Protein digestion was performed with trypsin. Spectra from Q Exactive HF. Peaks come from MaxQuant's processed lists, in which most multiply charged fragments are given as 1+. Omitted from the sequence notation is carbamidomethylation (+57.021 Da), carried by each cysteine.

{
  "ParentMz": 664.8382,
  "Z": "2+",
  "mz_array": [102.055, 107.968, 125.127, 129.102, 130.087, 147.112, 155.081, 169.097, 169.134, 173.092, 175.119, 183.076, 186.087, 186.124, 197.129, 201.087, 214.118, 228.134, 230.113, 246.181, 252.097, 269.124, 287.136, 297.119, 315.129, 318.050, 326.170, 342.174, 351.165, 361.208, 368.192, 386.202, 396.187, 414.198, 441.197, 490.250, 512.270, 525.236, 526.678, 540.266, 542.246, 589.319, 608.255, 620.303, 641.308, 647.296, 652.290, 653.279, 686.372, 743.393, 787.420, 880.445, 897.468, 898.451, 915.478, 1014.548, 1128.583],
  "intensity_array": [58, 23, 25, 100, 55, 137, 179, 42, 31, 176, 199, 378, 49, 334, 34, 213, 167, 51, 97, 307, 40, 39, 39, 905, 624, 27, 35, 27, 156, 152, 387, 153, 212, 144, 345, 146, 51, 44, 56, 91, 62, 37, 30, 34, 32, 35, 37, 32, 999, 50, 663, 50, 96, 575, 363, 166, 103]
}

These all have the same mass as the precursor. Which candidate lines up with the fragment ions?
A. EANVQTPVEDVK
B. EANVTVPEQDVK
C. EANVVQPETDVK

Option A: EANVQTPVEDVK. The b and y ion matches total 13 for A, 9 for B and 9 for C.

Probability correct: 99%
Identified fragments:
102.06: a1
129.10: y1-18
130.09: y1-17
147.11: y1
169.13: internal PV-28
173.09: a2
183.08: b2-18
186.09: internal AN
186.12: internal NV-28
197.13: internal PV
201.09: b2
214.12: internal NV
228.13: internal VQ
230.11: internal QT
246.18: y2
287.14: a3
297.12: b3-18
315.13: b3
326.17: internal PVE
342.17: internal NVQ
361.21: y3
386.20: a4
396.19: b4-18
414.20: b4
441.20: internal PVED
490.25: y4
540.27: internal PVEDV
589.32: y5
686.37: y6
787.42: y7
897.47: y8-18
898.45: y8-17
915.48: y8
1014.55: y9
1128.58: y10